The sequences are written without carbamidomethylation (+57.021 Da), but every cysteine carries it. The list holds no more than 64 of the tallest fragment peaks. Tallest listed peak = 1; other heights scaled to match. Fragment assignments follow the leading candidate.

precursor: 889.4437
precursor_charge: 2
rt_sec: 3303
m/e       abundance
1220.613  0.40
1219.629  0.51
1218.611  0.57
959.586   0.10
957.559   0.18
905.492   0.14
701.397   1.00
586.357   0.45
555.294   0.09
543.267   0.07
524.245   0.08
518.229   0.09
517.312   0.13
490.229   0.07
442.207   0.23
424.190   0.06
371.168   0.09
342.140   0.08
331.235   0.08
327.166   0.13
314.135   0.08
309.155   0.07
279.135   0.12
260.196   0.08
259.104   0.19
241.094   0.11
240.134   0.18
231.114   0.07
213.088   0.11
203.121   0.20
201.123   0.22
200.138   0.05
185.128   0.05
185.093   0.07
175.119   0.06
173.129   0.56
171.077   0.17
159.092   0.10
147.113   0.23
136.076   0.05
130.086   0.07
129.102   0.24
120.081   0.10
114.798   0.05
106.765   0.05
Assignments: [(701.40, "y6"), (1218.61, "y11"), (173.13, "a2"), (129.10, "y1-H2O"), (147.11, "y1"), (442.21, "int. PSWA"), (201.12, "b2"), (259.10, "int. GGGS"), (240.13, "b3-H2O"), (905.49, "y8"), (517.31, "y4"), (213.09, "int. PD"), (120.08, "imm F"), (159.09, "imm W"), (555.29, "int. PSWAI"), (371.17, "int. PSW"), (260.20, "y2"), (314.14, "int. TPD"), (331.24, "y3"), (185.09, "int. PS"), (130.09, "y1-NH3"), (185.13, "int. AI")]
Leading candidate: SLGGGSTPDTGFPSWAIK [0.90]
Formula: C80H120N20O26
Precursor neutral mass: 1776.873 Da
Specificity: one end was not made by the enzyme
Order not fixed by the main ion series: S1-L2, G3-T7, P8-T10, G11-F12, P13-S14

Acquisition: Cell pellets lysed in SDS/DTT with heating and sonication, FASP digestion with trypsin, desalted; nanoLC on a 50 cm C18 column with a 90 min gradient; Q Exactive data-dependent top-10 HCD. Experimental condition: organism: Treponema pedis; material: cell pellet. Proteins were proteolysed with trypsin. The instrument was Q Exactive.